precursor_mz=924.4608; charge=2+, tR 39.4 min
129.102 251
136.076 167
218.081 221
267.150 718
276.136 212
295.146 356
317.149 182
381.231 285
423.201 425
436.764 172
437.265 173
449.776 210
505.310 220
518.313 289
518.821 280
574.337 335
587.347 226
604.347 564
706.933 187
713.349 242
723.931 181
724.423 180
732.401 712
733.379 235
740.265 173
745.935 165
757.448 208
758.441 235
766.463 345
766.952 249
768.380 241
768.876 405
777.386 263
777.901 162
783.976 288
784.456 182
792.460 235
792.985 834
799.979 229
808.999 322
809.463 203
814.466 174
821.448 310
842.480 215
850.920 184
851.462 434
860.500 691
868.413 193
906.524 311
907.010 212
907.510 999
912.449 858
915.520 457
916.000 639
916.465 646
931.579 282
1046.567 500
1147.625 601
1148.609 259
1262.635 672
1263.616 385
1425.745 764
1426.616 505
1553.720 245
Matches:
* FFQYDTWKQSTQRL [99%]
PTMs: none | Mass error: +3.7 ppm | Cleavages seen: 9 of 13 | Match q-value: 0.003 | Protein: Insulin-like growth factor 2 (IGF2, P01344) | Protein's organism: Homo sapiens | Measured neutral mass: 1846.907 Da | Residues whose order the peaks leave open: S10-L14
Assigned peaks:
136.076	imm(Y)
267.150	a2+
295.146	b2+
423.201	b3+
604.347	y5+
713.349	y11++
732.401	y6+
768.380	y12-H2O++
768.876	y12-NH3++
777.386	y12++
842.480	y7-H2O+
850.920	y13++
860.500	y7+
1046.567	y8+
1147.625	y9+
1262.635	y10+

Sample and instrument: The specimen is from Homo sapiens. Experimental condition: material: blood serum; clinical group: healthy; extract: endogenous peptides (below 10 kDa ultrafiltrate, C18 desalted). Data were acquired on peptides that had not been treated with a protease. Spectra from Q Exactive HF.